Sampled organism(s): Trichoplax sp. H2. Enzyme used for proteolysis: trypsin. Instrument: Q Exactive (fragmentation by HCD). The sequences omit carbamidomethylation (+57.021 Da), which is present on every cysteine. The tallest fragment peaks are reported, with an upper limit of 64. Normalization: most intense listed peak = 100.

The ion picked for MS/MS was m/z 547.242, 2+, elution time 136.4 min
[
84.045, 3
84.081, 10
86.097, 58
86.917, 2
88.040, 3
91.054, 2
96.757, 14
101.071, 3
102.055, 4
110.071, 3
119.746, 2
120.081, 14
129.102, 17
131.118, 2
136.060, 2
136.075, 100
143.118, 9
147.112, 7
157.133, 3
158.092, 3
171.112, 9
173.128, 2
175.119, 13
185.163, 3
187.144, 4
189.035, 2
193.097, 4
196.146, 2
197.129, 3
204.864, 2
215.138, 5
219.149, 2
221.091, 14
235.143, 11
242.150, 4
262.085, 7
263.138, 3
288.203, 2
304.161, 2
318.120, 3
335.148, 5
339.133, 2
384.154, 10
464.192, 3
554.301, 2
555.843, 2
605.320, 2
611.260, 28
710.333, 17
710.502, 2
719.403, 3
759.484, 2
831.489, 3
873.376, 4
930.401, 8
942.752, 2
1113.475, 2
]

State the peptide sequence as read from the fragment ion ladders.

The precursor's neutral mass is 1092.469 Da, given m/z 547.242 and charge 2+.

With water plus a proton (19.018) as the starting point, the y ladder from the C-terminus reads:
y1 175.119: +156.101 = R
y2 335.148: +160.029 = C(+57.02)
y3 464.192: +129.044 = E
y4 611.260: +147.068 = F
y5 710.333: +99.073 = V
y7 930.401: +220.068 = maybe G + Y; order not shown
Going from the last y ion to the whole peptide (MH+): 163.08 = Y

Here is the b series, read from the N-terminus and starting from a proton (1.007):
b2 221.091: +220.084 = maybe G + Y; order not shown
b3 384.154: +163.063 = Y

The complement of y 930.401 lies 57.01 from b 221.091: G

matched_peptide = YGYVFECR; calculated_mass = 1092.470 Da.

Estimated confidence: 0.99
Marked peaks: 84.05 (immonium E-H2O), 102.06 (immonium E), 120.08 (immonium F), 136.08 (immonium Y), 158.09 (y1-NH3), 175.12 (y1), 193.10 (a2), 221.09 (b2), 235.14 (YV-CO internal), 263.14 (YV internal), 318.12 (y2-NH3), 335.15 (y2), 384.15 (b3), 464.19 (y3), 611.26 (y4), 710.33 (y5), 930.40 (y7)